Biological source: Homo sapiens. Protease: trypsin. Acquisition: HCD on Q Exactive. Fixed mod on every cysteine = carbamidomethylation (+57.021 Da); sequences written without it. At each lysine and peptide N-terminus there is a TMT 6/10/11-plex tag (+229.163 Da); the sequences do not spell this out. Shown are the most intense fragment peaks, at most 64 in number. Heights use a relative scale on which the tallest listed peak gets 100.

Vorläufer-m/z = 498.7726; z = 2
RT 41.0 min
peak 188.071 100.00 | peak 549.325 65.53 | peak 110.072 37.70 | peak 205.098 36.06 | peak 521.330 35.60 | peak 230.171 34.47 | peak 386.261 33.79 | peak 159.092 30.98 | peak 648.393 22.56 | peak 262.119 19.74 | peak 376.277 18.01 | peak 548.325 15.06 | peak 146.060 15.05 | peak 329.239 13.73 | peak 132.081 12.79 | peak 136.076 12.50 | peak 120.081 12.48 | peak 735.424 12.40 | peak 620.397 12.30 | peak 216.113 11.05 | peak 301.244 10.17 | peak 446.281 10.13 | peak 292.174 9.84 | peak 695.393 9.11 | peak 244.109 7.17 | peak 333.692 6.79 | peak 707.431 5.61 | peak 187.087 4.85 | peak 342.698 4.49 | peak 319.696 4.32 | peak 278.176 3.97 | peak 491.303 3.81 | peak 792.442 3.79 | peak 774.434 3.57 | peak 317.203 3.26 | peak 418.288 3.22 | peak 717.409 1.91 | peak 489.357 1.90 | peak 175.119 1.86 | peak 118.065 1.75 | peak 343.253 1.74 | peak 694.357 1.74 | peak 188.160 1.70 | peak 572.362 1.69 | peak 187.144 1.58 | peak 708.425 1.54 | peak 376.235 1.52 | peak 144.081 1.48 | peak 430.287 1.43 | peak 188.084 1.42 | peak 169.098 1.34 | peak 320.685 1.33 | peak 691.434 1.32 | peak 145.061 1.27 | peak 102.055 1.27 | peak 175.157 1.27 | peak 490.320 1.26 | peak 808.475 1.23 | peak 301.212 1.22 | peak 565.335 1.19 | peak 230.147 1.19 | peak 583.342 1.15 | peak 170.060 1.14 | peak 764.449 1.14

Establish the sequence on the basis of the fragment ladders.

Precursor record: m/z 498.7726 | charge 2+ | neutral mass 995.531 Da.

b series from the N-terminal end, starting value H+ (1.007):
b1 329.239: +328.232 = V with the terminal +229.16
b2 386.261: +57.022 = G
b3 549.325: +163.064 = Y
b4 648.393: +99.068 = V
b5 735.424: +87.031 = S
b6 792.442: +57.018 = G
(MH+ - H2O) less the final b ion: 186.09 = W

The peptide matched here is VGYVSGW; its mass is calculated as 995.528 Da.

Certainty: 99%
What each peak is: 136.076 (immonium Y) | 145.061 (internal-SG) | 159.092 (immonium W) | 187.087 (y(1)-18) | 205.098 (y(1)) | 230.171 (cleaved tag) | 244.109 (y(2)-18) | 262.119 (y(2)) | 301.244 (a(1)) | 329.239 (b(1)) | 386.261 (b(2)) | 521.330 (a(3)) | 549.325 (b(3)) | 620.397 (a(4)) | 648.393 (b(4)) | 707.431 (a(5)) | 717.409 (b(5)-18) | 735.424 (b(5)) | 764.449 (a(6)) | 774.434 (b(6)-18) | 792.442 (b(6))